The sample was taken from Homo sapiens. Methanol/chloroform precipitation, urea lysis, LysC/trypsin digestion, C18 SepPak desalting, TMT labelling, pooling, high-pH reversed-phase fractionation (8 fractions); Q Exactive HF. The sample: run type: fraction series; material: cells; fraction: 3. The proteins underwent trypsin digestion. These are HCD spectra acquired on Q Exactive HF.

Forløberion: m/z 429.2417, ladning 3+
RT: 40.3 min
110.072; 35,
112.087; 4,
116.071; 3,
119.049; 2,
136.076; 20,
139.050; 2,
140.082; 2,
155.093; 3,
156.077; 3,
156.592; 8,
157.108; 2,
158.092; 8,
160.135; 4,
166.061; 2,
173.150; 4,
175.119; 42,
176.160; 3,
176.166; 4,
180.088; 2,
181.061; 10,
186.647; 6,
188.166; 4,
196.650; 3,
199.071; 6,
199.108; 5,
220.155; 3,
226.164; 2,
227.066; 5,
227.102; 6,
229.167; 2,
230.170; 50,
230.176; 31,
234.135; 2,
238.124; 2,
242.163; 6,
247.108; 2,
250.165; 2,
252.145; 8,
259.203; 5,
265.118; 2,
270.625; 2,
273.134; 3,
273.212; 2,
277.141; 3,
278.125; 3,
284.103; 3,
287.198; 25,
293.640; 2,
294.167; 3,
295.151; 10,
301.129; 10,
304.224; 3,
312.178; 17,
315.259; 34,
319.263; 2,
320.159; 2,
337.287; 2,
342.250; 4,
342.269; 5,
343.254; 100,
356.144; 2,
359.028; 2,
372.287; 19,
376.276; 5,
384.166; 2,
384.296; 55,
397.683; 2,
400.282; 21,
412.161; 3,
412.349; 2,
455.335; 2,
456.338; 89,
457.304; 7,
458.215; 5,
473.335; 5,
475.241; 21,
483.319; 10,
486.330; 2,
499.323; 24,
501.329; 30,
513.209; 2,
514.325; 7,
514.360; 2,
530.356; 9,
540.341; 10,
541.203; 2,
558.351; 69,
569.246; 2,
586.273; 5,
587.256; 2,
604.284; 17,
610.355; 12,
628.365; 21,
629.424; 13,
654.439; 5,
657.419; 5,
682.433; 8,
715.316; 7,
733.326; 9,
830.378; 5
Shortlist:
  [TMT6plex]-LLPEEYHR	firm, 99%
Mods: a TMT 6/10/11-plex tag on the N-terminus; Chemical formula: C56[13C]4H93N14[15N]O16; Calculated monoisotopic mass: 1284.7029 Da; Intensity explained: 50%; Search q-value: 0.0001; Source protein: RRP12-like protein (RRP12, Q5JTH9); Position in protein: 1023-1030; Observed mass: 1284.703 Da; Residues whose order the peaks leave open: none
Peak labels: b1 = 343.254; b2 = 456.338; intact tag = 230.170; y1 = 175.119; Imm-H = 110.072; a1 = 315.259; y3 = 475.241; Imm-Y = 136.076; y4 = 604.284; y2 = 312.178; y2-17 = 295.151; internal-YH = 301.129; y5 = 733.326; y2(2+) = 156.592; y1-17 = 158.092; b4 = 682.433; y5-18 = 715.316; internal-PE = 227.102; y6 = 830.378; internal-PE-28 = 199.108; a4 = 654.439; y4-18 = 586.273; y3-17 = 458.215; Imm-R-17 = 112.087; internal-YH-28 = 273.134; y2-18 = 294.167; y4-18(2+) = 293.640; y1-18 = 157.108; internal-PEE = 356.144; y3(2+) = 238.124; y4-17 = 587.256